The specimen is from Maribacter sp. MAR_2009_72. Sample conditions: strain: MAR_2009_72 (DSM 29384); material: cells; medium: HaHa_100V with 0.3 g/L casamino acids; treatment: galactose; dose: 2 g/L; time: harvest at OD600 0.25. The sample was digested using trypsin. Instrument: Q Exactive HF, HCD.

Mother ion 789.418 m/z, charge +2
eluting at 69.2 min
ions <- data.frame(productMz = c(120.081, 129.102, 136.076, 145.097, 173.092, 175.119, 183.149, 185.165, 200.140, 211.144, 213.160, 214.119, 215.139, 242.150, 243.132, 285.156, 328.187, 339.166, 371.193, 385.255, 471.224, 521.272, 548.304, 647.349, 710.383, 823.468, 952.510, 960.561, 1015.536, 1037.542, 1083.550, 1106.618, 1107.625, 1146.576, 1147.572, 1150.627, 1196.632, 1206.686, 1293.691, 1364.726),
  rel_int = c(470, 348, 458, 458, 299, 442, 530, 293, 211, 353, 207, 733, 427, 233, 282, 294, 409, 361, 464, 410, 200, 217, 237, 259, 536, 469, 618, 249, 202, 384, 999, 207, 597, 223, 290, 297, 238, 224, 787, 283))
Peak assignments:
175.119  y1
710.383  y6
823.468  y7
952.510  y8
1083.550  y9
1196.632  y10
1293.691  y11
647.349  y11^2
1364.726  y12
214.119  b2
285.156  b3
183.149  int PI-28
211.144  int PI
215.139  int EI-28
243.132  int EI
120.081  immonium F
Candidates:
  VNAPIMEISSTFIR: 90%
Modified residues: none
Formula: C70H116N18O21S
Monoisotopic mass: 1576.8283 Da
Share of listed intensity explained: 51%
Cleavages seen: 8 of 13
From protein: Probable nicotinate-nucleotide adenylyltransferase (nadD, A0A1H4LLR9)
Neutral mass: 1576.821 Da
Residues whose order the peaks leave open: V1-N2, S9-I13